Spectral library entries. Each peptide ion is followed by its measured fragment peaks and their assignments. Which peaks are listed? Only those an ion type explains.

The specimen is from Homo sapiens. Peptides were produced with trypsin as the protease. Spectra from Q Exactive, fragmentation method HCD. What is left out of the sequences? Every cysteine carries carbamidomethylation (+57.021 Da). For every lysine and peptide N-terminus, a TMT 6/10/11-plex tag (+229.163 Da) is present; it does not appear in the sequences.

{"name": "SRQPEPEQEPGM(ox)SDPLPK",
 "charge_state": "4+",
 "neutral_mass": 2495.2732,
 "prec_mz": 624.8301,
 "mz_values": [183.149, 209.092, 211.144, 227.103, 230.170, 237.168, 317.203, 355.162, 376.276, 414.233, 462.759, 473.329, 484.205, 527.280, 584.336, 586.412, 591.309, 601.362, 647.322, 655.831, 683.466, 704.358, 704.862, 732.869, 799.465, 810.432, 827.458, 1053.550, 1181.619, 1282.662, 1310.654],
 "intensity_values": [95, 17, 34, 28, 168, 96, 17, 23, 161, 84, 24, 999, 20, 95, 36, 53, 163, 19, 20, 380, 82, 24, 28, 51, 15, 39, 58, 28, 14, 35, 73],
 "ion": ["int(PL-CO)", "int(PE-H2O)", "int(PL)", "int(PE)", "whole tag", "y2++", "b1", "int(QPE)", "y1", "b5++", "b6++", "y2", "int(EPEQ)", "b7++", "b3-NH3", "y3", "b8++", "b3", "b9-NH3++", "b9++", "y4", "b10++", "b10++ 13C", "b11++", "a5", "b5-NH3", "b5", "b7", "b8", "a9", "b9"]}
How sure: probable, 85%